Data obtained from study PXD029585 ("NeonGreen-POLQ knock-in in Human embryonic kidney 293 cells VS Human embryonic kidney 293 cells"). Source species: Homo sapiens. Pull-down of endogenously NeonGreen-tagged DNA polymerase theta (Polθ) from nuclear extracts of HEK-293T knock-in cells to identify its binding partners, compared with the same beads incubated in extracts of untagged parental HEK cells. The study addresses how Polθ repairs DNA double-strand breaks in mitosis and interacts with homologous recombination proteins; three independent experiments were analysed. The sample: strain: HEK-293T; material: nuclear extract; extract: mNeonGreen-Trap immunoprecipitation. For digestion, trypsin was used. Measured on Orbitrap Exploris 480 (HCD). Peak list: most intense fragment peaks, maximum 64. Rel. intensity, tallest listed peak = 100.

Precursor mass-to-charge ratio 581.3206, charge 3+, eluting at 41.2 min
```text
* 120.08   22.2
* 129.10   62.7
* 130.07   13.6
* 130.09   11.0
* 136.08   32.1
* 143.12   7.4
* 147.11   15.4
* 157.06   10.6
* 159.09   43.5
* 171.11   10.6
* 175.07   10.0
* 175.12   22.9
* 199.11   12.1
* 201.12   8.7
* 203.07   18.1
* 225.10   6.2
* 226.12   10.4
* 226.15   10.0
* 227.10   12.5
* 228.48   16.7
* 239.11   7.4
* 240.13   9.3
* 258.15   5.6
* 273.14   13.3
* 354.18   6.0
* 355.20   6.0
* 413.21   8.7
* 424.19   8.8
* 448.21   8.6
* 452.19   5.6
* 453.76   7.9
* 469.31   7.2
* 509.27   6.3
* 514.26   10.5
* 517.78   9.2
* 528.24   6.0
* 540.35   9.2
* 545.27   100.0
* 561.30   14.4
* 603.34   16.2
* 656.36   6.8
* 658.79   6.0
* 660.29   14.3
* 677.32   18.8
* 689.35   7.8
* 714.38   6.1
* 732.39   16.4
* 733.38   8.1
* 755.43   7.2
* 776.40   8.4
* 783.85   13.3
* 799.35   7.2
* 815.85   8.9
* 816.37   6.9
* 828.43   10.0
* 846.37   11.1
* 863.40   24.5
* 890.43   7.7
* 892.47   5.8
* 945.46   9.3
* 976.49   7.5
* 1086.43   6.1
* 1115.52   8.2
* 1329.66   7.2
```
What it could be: {"KNLLAQENVETQNLK": 0.90}
Modifications: none
Formula: C74H128N22O26
Mass error: +1.7 ppm
Intensity explained: 21%
Bond coverage: 5 of 14
Protein match: Afadin- and alpha-actinin-binding protein (SSX2IP, Q9Y2D8)
Position in protein: 112-126
Residues the ladder does not order: K1-L4, Q6-V9, T11-L14
What each peak is:
```text
* 120.08   22.2 <unknown>
* 129.10   62.7 <y1-H2O>
* 130.07   13.6 <unknown>
* 130.09   11.0 <y1-NH3>
* 136.08   32.1 <unknown>
* 143.12   7.4 <unknown>
* 147.11   15.4 <y1>
* 157.06   10.6 <unknown>
* 159.09   43.5 <unknown>
* 171.11   10.6 <unknown>
* 175.07   10.0 <unknown>
* 175.12   22.9 <unknown>
* 199.11   12.1 <unknown>
* 201.12   8.7 <unknown>
* 203.07   18.1 <unknown>
* 225.10   6.2 <unknown>
* 226.12   10.4 <b2-NH3>
* 226.15   10.0 <b4-H2O++>
* 227.10   12.5 <unknown>
* 228.48   16.7 <unknown>
* 239.11   7.4 <unknown>
* 240.13   9.3 <unknown>
* 258.15   5.6 <unknown>
* 273.14   13.3 <unknown>
* 354.18   6.0 <unknown>
* 355.20   6.0 <unknown>
* 413.21   8.7 <unknown>
* 424.19   8.8 <unknown>
* 448.21   8.6 <unknown>
* 452.19   5.6 <unknown>
* 453.76   7.9 <unknown>
* 469.31   7.2 <b4>
* 509.27   6.3 <unknown>
* 514.26   10.5 <unknown>
* 517.78   9.2 <unknown>
* 528.24   6.0 <unknown>
* 540.35   9.2 <b5>
* 545.27   100.0 <unknown>
* 561.30   14.4 <b10-H2O++>
* 603.34   16.2 <y5>
* 656.36   6.8 <unknown>
* 658.79   6.0 <unknown>
* 660.29   14.3 <unknown>
* 677.32   18.8 <unknown>
* 689.35   7.8 <unknown>
* 714.38   6.1 <y6-H2O>
* 732.39   16.4 <y6>
* 733.38   8.1 <unknown>
* 755.43   7.2 <unknown>
* 776.40   8.4 <unknown>
* 783.85   13.3 <unknown>
* 799.35   7.2 <unknown>
* 815.85   8.9 <unknown>
* 816.37   6.9 <unknown>
* 828.43   10.0 <unknown>
* 846.37   11.1 <unknown>
* 863.40   24.5 <unknown>
* 890.43   7.7 <unknown>
* 892.47   5.8 <unknown>
* 945.46   9.3 <unknown>
* 976.49   7.5 <unknown>
* 1086.43   6.1 <unknown>
* 1115.52   8.2 <unknown>
* 1329.66   7.2 <unknown>
```
Further peaks fit a co-eluting peptide: SDIPEKPKTPQQLWYTHEK, charge 4, m/z 582.05; its peaks: b2 203.07, y3 413.21, y4 514.26, y5 677.32, y6 863.40, y7 976.49, y10 1329.66